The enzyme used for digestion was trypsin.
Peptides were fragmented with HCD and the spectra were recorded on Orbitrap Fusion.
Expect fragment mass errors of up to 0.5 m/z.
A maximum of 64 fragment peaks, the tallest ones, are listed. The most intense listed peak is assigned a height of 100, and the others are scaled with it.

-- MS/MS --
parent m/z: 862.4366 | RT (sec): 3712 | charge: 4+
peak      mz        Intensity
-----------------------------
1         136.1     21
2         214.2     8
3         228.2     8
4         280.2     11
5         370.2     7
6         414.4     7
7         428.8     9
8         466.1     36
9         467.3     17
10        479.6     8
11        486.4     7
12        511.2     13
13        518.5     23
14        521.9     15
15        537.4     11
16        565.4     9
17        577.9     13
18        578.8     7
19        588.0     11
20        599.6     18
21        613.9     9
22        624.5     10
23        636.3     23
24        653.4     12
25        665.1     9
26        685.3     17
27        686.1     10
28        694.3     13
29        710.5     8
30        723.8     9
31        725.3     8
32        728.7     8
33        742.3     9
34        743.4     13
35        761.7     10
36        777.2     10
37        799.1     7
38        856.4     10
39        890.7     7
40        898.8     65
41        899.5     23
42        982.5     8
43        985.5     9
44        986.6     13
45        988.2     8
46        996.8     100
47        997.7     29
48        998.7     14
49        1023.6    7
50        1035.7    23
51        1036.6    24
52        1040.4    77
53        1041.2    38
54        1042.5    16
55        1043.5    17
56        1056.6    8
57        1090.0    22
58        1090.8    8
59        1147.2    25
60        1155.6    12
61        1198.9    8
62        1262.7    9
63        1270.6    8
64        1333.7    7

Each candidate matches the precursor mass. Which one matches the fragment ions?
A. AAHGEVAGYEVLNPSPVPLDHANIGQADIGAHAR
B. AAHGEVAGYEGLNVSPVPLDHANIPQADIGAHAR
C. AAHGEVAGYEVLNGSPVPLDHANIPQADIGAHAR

Pick B, AAHGEVAGYEGLNVSPVPLDHANIPQADIGAHAR. Matches among the b and y ions: 14 for A, 29 for B and 24 for C.

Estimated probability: 0.99
Peak identities:
m/z 996.8: y19++
m/z 1040.4: y20++
m/z 898.8: y17++
m/z 466.1: b5
m/z 636.3: b7
m/z 518.5: y10++
m/z 1035.7: y10
m/z 1090.0: y21++
m/z 136.1: immonium Y
m/z 599.6: y17+++
m/z 1042.5: b11
m/z 521.9: b11++
m/z 511.2: y5
m/z 1155.6: b12
m/z 280.2: b3
m/z 537.4: a6
m/z 777.2: b16++
m/z 856.4: b9
m/z 624.5: y6
m/z 565.4: b6
m/z 985.5: b10
m/z 428.8: b9++
m/z 1262.7: y12
m/z 728.7: b15++
m/z 370.2: y7++
m/z 1333.7: y13